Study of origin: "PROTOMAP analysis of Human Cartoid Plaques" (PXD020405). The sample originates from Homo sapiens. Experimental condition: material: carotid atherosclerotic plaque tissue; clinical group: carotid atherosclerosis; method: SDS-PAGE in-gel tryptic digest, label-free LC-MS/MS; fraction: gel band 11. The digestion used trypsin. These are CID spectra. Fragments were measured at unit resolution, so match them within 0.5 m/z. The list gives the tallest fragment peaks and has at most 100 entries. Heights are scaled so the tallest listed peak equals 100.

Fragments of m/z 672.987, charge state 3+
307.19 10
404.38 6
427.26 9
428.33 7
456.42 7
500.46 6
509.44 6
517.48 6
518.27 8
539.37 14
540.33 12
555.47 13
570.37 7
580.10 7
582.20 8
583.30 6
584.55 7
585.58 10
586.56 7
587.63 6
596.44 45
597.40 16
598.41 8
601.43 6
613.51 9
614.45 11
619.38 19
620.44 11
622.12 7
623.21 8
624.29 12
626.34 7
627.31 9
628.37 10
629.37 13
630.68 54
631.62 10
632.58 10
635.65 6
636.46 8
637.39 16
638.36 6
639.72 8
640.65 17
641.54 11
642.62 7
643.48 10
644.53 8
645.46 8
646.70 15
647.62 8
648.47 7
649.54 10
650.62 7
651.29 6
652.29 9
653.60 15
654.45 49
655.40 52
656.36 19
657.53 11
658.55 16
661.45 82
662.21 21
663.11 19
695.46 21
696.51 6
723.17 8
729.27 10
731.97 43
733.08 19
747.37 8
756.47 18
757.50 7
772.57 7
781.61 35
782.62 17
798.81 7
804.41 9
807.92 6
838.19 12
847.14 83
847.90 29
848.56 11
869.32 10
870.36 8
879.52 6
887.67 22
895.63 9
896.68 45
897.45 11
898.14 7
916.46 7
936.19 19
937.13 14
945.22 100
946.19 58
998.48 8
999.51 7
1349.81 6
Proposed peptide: KPVMVIGTC[Propionamide]TC[Carbamidomethyl]HTNC[Carbamidomethyl]PK [likely, 65%]
Fragment assignments:
b3-H2O+	307.19
y3+	404.38
b4+	456.42
y8++	509.44
y4+	518.27
b5+	555.47
y9++	596.44
y5+	619.38
y16+++	630.68
y10++	646.70
y12++	731.97
y6+	756.47
y6+ M+1	757.50
y13++	781.61
y14++	847.14
b15++ or y15-H2O++	887.67
y15++	896.68
y7+	916.46
b16++ or y16-H2O++	936.19
y16++	945.22